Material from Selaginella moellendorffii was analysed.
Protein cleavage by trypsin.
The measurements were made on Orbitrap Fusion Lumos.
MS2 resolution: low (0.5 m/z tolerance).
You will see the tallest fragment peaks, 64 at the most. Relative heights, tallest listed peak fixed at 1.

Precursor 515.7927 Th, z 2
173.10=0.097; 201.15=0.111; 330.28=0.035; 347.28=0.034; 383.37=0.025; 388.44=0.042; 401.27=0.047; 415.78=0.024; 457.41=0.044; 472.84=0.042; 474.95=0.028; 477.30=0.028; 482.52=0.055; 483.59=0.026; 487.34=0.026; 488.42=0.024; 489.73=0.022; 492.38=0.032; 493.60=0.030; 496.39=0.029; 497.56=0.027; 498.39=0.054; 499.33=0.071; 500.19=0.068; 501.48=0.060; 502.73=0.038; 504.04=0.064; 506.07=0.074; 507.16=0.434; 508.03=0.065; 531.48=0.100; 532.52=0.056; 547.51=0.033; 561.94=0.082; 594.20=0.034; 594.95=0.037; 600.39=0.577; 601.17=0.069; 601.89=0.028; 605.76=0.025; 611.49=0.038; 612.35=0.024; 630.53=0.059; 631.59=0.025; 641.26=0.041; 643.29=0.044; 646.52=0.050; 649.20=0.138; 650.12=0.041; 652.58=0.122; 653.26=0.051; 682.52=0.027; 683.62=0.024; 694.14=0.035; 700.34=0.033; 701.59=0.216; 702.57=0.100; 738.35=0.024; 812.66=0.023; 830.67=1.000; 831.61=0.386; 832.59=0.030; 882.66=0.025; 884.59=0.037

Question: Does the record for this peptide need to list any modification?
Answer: No, there is none to report.

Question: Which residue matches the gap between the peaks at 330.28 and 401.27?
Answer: The spacing comes out at 70.99. That corresponds to alanine (A), residue mass 71.04.

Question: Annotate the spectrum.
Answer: {"201.15": "b(2)", "330.28": "b(3)", "383.37": "b(4)-H2O", "388.44": "y(4)", "401.27": "b(4)", "501.48": "y(5)", "507.16": "prec-H2O++", "630.53": "y(6)", "631.59": "y(6) isotope", "682.52": "b(7)-H2O", "701.59": "y(7)", "702.57": "y(7) isotope", "812.66": "y(8)-H2O", "830.67": "y(8)", "831.61": "y(8) isotope", "884.59": "b(9)"}

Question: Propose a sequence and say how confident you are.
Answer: TVEAELGAIK
Estimated probability: 99%

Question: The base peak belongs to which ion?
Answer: Ion: y(8). m/z: 830.67. Corresponds to the last 8 residues (EAELGAIK), charge 1+.

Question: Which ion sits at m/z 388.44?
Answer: It is y(4) at m/z 388.44: the last 4 residues (GAIK), charge 1+.